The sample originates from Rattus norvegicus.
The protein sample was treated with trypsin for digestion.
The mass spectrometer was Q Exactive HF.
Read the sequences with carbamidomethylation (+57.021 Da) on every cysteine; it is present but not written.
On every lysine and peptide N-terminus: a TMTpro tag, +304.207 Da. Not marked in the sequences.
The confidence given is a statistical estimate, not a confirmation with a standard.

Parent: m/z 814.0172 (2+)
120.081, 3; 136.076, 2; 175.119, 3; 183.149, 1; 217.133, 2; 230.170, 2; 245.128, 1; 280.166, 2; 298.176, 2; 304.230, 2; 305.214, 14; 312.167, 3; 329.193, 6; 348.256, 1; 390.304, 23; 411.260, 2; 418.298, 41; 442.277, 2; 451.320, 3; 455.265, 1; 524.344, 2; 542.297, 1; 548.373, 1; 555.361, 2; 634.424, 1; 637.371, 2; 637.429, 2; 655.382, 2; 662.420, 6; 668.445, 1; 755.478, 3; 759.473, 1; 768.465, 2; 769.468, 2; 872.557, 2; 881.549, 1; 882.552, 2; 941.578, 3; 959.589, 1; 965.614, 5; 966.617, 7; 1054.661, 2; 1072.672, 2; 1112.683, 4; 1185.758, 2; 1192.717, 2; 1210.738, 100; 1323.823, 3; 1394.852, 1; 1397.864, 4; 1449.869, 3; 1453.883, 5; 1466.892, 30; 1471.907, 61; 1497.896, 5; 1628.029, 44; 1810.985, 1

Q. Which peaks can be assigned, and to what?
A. [(175.119, "y1 +R"), (329.193, "y3 +PG"), (442.277, "y4 +L"), (555.361, "y5 +I"), (668.445, "y6 +L"), (755.478, "y7 +S"), (965.614, "y9 +PL"), (1112.683, "y10 +F"), (418.298, "b1 +I"), (662.420, "b3 +PF"), (759.473, "b4 +P"), (872.557, "b5 +L"), (959.589, "b6 +S"), (1072.672, "b7 +L"), (1185.758, "b8 +I"), (312.167, "y3-NH3"), (1192.717, "y11-NH3"), (941.578, "b6-H2O"), (1054.661, "b7-H2O"), (390.304, "a1"), (634.424, "a3"), (280.166, "int(PLS-H2O)"), (298.176, "int(PLS)"), (411.260, "int(PLSL)"), (455.265, "int(PFPL)"), (524.344, "int(PLSLI)"), (542.297, "int(PFPLS)"), (637.429, "int(PLSLIL)"), (655.382, "int(PFPLSL)"), (120.081, "immonium F"), (305.214, "tag ion")]

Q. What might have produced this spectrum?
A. IPFPLSLILPGR (prob. 99%)

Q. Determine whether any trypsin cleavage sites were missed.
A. None present.

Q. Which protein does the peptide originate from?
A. Metaxin (Mtx3, A0ABK0LPS2), residues 130 to 141.

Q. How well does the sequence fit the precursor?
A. theoretical_mz=814.0169; error=+0.3 ppm.

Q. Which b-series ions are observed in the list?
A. b1, b3, b4, b5, b6, b7 and b8.